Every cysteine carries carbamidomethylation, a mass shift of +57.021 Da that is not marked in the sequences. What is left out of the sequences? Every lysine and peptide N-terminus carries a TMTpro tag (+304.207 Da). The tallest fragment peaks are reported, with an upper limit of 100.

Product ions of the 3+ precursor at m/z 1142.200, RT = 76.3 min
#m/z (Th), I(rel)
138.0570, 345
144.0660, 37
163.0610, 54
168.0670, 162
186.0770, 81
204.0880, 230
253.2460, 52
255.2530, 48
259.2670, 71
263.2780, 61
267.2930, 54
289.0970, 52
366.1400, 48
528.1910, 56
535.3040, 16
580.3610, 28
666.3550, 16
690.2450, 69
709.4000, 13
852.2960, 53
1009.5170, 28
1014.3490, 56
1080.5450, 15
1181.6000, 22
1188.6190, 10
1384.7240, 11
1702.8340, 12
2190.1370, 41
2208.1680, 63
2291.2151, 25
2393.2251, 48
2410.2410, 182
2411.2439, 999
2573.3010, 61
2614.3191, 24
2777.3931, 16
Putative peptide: TEPPLN(+1216.42)ATAGDQEEK (confidence 0.90)
Theoretical neutral mass: 3423.5796 Da; Intensity explained: 69%; Backbone bonds with an ion: 6 of 14; Measured neutral mass: 3423.578 Da
Fragment matches: Y1 2411.2439 | HexNAc fragment oxonium 138.0570 | HexNAc oxonium 204.0880 | HexNAc-2H2O oxonium 168.0670 | HexNAc-H2O oxonium 186.0770 | Y0 2208.1680 | Hex2HexNAc oxonium 528.1910 | HexHexNAc oxonium 366.1400 | HexNAc fragment oxonium 144.0660 | y2 580.3610 | y6 1009.5170 | Y2 2614.3191 | y8 1181.6000 | b2 535.3040 | y7 1080.5450 | y3 709.4000

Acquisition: The sample derives from Cricetulus griseus. Conditions of this sample: run type: fraction series; strain: CHO-K1 GS; material: cells; extract: tryptic peptides, high pH reversed-phase fraction; fraction: fraction 1. Protease used: trypsin. Run on timsTOF Pro.